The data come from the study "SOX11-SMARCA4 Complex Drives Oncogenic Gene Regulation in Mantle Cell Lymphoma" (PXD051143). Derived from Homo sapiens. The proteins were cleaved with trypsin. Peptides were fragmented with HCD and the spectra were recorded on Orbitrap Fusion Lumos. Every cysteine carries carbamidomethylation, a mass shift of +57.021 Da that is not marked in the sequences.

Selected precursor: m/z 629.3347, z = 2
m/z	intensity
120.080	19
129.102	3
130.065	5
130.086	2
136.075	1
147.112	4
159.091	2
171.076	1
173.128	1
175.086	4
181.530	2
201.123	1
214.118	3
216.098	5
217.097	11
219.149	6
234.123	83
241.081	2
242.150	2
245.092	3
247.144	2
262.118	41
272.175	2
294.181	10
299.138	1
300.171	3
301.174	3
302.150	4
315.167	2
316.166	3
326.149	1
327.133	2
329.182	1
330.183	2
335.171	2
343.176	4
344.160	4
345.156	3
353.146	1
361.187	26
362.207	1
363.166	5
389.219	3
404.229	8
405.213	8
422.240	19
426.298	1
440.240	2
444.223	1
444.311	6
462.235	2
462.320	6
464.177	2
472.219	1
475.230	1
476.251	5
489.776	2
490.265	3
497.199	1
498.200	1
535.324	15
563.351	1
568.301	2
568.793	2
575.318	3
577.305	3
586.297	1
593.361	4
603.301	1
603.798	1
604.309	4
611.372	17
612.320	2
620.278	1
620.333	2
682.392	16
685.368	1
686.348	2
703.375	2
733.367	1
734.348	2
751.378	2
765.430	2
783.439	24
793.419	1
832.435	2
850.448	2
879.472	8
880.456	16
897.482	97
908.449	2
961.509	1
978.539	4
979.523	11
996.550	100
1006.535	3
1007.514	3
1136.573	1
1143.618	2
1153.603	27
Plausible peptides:
1. NFVNTFIQFK	0.99
PTMs: none; Calculated mass: 1256.6554 Da; Share of listed intensity explained: 77%; Bond coverage: 9 of 9; Observed mass: 1256.655 Da; Residues the ladder does not order: none
Identified fragments: 147.112 is y1 | 294.181 is y2 | 422.240 is y3 | 535.324 is y4 | 682.392 is y5 | 783.439 is y6 | 897.482 is y7 | 996.550 is y8 | 1143.618 is y9 | 262.118 is b2 | 361.187 is b3 | 475.230 is b4 | 129.102 is y1-H2O | 130.086 is y1-NH3 | 404.229 is y3-H2O | 405.213 is y3-NH3 | 765.430 is y6-H2O | 879.472 is y7-H2O | 880.456 is y7-NH3 | 440.240 is y7-H2O^2 | 978.539 is y8-H2O | 979.523 is y8-NH3 | 489.776 is y8-H2O^2 | 490.265 is y8-NH3^2 | 245.092 is b2-NH3 | 343.176 is b3-H2O | 344.160 is b3-NH3 | 234.123 is a2 | 620.333 is precursor-H2O^2 | 214.118 is int. VN | 216.098 is int. NT | 219.149 is int. FV-CO | 242.150 is int. IQ | 247.144 is int. FV | 315.167 is int. VNT | 345.156 is int. NTF-H2O | 362.207 is int. TFI | 363.166 is int. NTF | 389.219 is int. FIQ | 462.235 is int. FVNT | 476.251 is int. NTFI | 120.080 is imm. F